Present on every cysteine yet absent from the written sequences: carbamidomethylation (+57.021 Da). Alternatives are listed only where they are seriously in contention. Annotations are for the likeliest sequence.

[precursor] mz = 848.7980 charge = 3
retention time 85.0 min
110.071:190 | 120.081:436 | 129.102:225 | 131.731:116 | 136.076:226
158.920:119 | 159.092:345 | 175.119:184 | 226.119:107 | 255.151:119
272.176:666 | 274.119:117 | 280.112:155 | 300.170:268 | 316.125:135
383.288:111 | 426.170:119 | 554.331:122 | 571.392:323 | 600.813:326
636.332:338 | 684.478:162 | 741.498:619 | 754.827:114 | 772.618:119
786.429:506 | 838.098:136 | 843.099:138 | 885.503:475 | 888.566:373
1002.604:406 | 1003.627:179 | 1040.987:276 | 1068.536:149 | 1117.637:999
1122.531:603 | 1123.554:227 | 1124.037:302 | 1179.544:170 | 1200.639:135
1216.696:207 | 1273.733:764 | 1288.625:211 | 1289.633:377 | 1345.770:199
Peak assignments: 1117.64 y10, 1273.73 y12, 741.50 y7, 786.43 b8, 885.50 b9, 120.08 imm F, 1002.60 y9, 888.57 y8, 636.33 b13^2+, 600.81 b12^2+, 571.39 y5, 1216.70 y11, 175.12 y1, 684.48 y6, 316.13 int(SNN)
Candidate: TGVKDLTAVSNNAGVDNFGLGLLLR (very strong, 99%)
Elemental formula: C111H186N32O36
Calculated monoisotopic mass: 2543.3708 Da
Mass error: +0.6 ppm
Cleavages seen: 12 of 24
From protein: Succinyl-CoA:3-ketoacid coenzyme A transferase 1, mitochondrial (Oxct1, Q9D0K2)
Position in protein: 80-104
Species: Mus musculus
Residues the ladder does not order: T1-A8, S10-N12, G21-L24

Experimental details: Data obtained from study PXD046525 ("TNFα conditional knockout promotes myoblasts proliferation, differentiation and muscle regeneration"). Material from Mus musculus was analysed. Sample details: material: primary myoblasts; genotype: floxed control (Tnf flox); time: 2 days differentiation; extract: cytoplasmic protein fraction. The protease used was trypsin. Acquired on Orbitrap Exploris 480 with HCD.